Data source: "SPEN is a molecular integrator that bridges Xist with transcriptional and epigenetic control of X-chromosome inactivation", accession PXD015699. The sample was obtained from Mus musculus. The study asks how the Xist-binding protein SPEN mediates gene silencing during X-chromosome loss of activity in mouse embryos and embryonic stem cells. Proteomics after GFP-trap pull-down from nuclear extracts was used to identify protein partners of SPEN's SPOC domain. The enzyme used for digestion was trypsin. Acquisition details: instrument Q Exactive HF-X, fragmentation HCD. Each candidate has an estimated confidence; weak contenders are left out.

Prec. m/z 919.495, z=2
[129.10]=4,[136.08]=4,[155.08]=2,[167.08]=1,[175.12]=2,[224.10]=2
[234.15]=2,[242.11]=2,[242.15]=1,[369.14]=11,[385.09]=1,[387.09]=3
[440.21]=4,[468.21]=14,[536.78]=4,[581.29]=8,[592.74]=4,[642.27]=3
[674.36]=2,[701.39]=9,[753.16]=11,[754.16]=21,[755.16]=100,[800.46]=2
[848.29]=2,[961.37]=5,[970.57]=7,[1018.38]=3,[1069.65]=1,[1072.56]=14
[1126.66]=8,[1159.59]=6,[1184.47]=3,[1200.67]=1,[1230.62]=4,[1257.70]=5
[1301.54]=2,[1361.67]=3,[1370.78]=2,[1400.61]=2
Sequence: (-17.03)-QEQVLMGVGLVPVRDSK
Estimated probability: 99%
Other possibilities: none in contention
Modifications: cyclisation to pyroglutamate on the N-terminus
Chemical formula: C80H136N22O25S
Monoisotopic mass: 1836.9768 Da
Share of listed intensity explained: 26%
Bond coverage: 8 of 16
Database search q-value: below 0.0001
Protein: RE1-silencing transcription factor (Rest, Q8VIG1)
Residues: 816-832
Protein's organism: Mus musculus
Measured neutral mass: 1836.975 Da
Labelled peaks: 234.15 = y2 | 701.39 = y6 | 800.46 = y7 | 970.57 = y9 | 1126.66 = y11 | 1257.70 = y12 | 1370.78 = y13 | 369.14 = b3 | 468.21 = b4 | 581.29 = b5 | 129.10 = y1-H2O | 440.21 = a4